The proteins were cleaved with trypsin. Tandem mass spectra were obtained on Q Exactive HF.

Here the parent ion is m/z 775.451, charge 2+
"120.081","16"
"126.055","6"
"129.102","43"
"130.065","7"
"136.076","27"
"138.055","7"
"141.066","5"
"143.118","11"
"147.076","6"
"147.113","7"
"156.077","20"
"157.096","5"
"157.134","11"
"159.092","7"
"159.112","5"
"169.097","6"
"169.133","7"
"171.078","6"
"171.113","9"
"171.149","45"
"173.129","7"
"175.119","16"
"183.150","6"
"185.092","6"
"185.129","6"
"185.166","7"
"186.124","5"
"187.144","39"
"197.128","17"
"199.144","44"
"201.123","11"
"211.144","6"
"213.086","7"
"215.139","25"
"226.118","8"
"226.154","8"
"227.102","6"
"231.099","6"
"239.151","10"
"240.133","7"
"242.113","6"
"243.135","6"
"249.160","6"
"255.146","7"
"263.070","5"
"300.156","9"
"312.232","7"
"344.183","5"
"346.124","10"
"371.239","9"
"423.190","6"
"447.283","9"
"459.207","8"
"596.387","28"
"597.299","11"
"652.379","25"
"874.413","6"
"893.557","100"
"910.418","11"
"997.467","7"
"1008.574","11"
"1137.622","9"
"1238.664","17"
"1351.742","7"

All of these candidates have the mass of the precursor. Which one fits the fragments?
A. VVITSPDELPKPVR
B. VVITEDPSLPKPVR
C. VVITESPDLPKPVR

Answer: B
b and y ions with a match: 8 for A, 11 for B and 9 for C.

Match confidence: 99%
Annotated peaks: 175.119 = y_1, 371.239 = y_3, 596.387 = y_5, 893.557 = y_8, 447.283 = y_8++, 1008.574 = y_9, 1137.622 = y_10, 1238.664 = y_11, 1351.742 = y_12, 199.144 = b_2, 312.232 = b_3, 171.149 = a_2, 344.183 = int ITE, 346.124 = int TED, 459.207 = int ITED